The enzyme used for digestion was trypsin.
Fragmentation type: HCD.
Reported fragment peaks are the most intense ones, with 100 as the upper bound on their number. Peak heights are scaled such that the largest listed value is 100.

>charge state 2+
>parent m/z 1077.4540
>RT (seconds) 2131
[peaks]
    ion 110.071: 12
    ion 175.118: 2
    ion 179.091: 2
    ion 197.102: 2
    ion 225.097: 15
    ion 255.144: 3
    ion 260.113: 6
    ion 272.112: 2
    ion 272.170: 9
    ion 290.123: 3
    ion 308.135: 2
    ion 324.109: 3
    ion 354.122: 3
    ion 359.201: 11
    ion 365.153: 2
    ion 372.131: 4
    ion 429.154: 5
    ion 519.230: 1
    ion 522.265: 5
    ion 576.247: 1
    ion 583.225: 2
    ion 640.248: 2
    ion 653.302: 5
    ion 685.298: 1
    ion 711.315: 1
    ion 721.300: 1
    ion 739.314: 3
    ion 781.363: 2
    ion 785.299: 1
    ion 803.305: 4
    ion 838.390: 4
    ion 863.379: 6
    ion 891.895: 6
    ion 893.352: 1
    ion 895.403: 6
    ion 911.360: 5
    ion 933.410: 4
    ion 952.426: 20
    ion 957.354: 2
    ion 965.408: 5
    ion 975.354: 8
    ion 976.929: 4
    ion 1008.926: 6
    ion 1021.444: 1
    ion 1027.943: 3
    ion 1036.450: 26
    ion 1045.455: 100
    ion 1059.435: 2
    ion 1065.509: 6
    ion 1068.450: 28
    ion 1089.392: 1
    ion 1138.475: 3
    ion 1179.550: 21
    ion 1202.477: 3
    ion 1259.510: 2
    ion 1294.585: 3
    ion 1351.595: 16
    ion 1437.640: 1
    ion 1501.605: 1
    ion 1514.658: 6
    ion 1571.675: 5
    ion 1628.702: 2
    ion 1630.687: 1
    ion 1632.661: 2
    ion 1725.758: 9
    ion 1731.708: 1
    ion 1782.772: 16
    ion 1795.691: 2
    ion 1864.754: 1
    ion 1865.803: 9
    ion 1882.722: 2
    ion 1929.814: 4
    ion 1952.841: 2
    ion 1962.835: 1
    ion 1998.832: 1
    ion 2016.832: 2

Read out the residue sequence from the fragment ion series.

With a charge of 2+, the precursor at m/z 1077.4540 amounts to 2152.893 Da as a neutral molecule.

y ions in order from the C-terminus, measured from water plus a proton (19.018):
y1 175.118: +156.100 = R
y2 272.170: +97.052 = P
y3 359.201: +87.031 = S
y4 522.265: +163.064 = Y
y5 653.302: +131.037 = M
y6 781.363: +128.061 = Q
y7 838.390: +57.027 = G
y8 895.403: +57.013 = G
y9 952.426: +57.023 = G
y10 1065.509: +113.083 = L/I
y11 1179.550: +114.041 = N
y12 1294.585: +115.035 = D
y13 1351.595: +57.010 = G
y14 1514.658: +163.063 = Y
y15 1571.675: +57.017 = G
y16 1628.702: +57.027 = G
y17 1725.758: +97.056 = P
y18 1782.772: +57.014 = G
y19 1929.814: +147.042 = M(+15.99)
y20 2016.832: +87.018 = S
From the end of the y ladder to the whole peptide (MH+): 137.07 = H

In the b series, reading runs from the N-terminus and begins at a proton (1.007):
b2 225.097: +224.090 = a gap (could be H + S, in either order)
b3 372.131: +147.034 = M(+15.99)
b4 429.154: +57.023 = G
b6 583.225: +154.071 = a gap (could be G + P, in either order)
b7 640.248: +57.023 = G
b8 803.305: +163.057 = Y
b10 975.354: +172.049 = a gap (could be D + G, in either order)
b11 1089.392: +114.038 = N
b12 1202.477: +113.085 = L/I
b13 1259.510: +57.033 = G
b ion 1501.605: +242.095 = a gap (could be N + Q, in either order)
b ion 1632.661: +131.056 = M

Peptide matched to the spectrum: HSM[+15.9949]GPGGYGDNLGGGQMYSPR, computed mass 2152.905 Da. Note that the steps do not separate L from I.

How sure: high
Identified fragments: 1045.455 prec-CH4SO²⁺, 1068.450 prec-H2O²⁺, 1179.550 y11, 952.426 y9, 1782.772 y18, 1351.595 y13, 225.097 b2, 110.071 H immonium, 359.201 y3, 272.170 y2, 1725.758 y17, 1865.803 y19-CH4SO, 975.354 b10, 1008.926 y20²⁺, 895.403 y8, 863.379 y17²⁺, 891.895 y18²⁺, 1065.509 y10, 1514.658 y14, 1571.675 y15, 522.265 y4, 965.408 y19²⁺, 653.302 y5, 911.360 b10-CH4SO, 429.154 b4, 372.131 b3, 1929.814 y19, 803.305 b8, 838.390 y7, 976.929 y20-CH4SO²⁺, 933.410 y19-CH4SO²⁺, 739.314 b8-CH4SO, 354.122 b3-H2O, 1202.477 b12, 255.144 y2-NH3, 1294.585 y12, 1628.702 y16, 175.118 y1, 308.135 b3-CH4SO, 1795.691 b18, 640.248 b7, 1952.841 y20-CH4SO, 2016.832 y20, 365.153 b4-CH4SO, 781.363 y6, 583.225 b6, 1882.722 b19, 197.102 a2, 1632.661 b17, 1259.510 b13, 957.354 b10-H2O, 785.299 b8-H2O, 1089.392 b11, 519.230 b6-CH4SO, 1501.605 b16, 1731.708 b18-CH4SO, 576.247 b7-CH4SO, 1998.832 y20-H2O